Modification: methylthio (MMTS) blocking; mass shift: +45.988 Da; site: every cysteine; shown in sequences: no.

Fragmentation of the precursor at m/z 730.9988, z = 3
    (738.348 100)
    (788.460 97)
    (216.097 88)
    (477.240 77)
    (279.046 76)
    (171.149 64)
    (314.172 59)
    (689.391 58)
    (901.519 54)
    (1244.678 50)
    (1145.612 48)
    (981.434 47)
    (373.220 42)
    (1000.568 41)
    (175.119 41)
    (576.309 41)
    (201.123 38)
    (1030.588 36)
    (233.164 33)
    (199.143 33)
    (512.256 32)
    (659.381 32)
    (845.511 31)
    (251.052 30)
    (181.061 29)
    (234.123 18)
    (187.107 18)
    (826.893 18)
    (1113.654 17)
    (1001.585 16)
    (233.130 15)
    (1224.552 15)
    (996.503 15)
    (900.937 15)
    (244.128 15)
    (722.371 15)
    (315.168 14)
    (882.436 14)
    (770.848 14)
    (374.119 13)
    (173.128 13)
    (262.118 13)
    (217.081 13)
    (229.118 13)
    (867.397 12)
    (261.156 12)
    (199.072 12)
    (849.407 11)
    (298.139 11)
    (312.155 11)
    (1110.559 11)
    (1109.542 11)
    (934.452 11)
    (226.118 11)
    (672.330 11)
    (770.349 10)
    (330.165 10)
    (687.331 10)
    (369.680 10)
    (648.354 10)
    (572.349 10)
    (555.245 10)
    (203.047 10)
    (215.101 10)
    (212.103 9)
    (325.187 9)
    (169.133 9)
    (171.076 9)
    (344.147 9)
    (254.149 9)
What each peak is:
m/z 175.119: y1
m/z 251.052: a2
m/z 279.046: b2
m/z 298.139: internal PEA
m/z 312.155: internal LDT-18
m/z 330.165: internal LDT
m/z 369.680: y6(2+)
m/z 374.119: b3-18
m/z 512.256: y4
m/z 738.348: y6
m/z 770.349: y13(2+)
m/z 770.848: y13(2+)+i
m/z 826.893: y14(2+)
m/z 867.397: y7
m/z 981.434: y8
m/z 1109.542: y9
m/z 1224.552: y10
Best match: ECLFLDTVDKNEPEAHER [near certain]
Modified residues: only the fixed ones
Theoretical neutral mass: 2189.9722 Da
Matched intensity: 25%
Cleavages seen: 10 of 17
Protein: ATP-dependent RNA helicase MSS116, mitochondrial (MSS116, P15424)

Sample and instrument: The sample derives from Saccharomyces cerevisiae. Sample conditions: material: whole cell lysate, affinity pulldown eluate; medium: YPD; time: mid-exponential phase. Enzymatic digestion was performed using trypsin. Acquired on Q Exactive.